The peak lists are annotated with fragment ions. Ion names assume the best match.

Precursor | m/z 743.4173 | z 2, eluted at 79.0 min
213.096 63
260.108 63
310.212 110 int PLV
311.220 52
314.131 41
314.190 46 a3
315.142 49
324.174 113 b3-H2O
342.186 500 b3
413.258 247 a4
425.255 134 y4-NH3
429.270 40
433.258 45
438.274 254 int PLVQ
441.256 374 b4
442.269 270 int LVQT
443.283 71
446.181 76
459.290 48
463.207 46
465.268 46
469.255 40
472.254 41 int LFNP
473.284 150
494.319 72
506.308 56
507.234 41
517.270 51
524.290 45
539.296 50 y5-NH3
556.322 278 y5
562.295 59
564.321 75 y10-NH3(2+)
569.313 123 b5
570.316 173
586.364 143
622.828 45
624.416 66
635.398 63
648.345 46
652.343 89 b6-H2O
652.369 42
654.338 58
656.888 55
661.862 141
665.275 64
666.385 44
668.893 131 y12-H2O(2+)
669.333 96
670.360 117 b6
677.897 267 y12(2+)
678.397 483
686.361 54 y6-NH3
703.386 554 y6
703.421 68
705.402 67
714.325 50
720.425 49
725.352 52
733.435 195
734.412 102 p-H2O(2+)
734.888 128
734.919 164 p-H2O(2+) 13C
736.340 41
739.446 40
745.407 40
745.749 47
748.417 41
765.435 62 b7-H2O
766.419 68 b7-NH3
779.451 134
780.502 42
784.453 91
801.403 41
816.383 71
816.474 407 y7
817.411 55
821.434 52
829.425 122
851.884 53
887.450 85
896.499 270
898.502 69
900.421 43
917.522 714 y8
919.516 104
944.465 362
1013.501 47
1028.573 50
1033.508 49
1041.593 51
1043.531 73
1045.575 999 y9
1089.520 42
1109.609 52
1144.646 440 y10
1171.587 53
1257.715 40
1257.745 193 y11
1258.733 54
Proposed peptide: MPLVQTLFNPGLR, probability 0.99
Modifications: none
Elemental formula: C68H112N18O17S
Monoisotopic mass: 1484.8174 Da
Precursor mass error: +1.8 ppm
Neutral mass: 1484.820 Da
Residues the ladder does not order: N9-R13

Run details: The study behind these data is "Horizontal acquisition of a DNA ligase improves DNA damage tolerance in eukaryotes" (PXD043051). The sample was prepared from Adineta vaga. The protease used was trypsin. Acquisition was done on timsTOF Pro.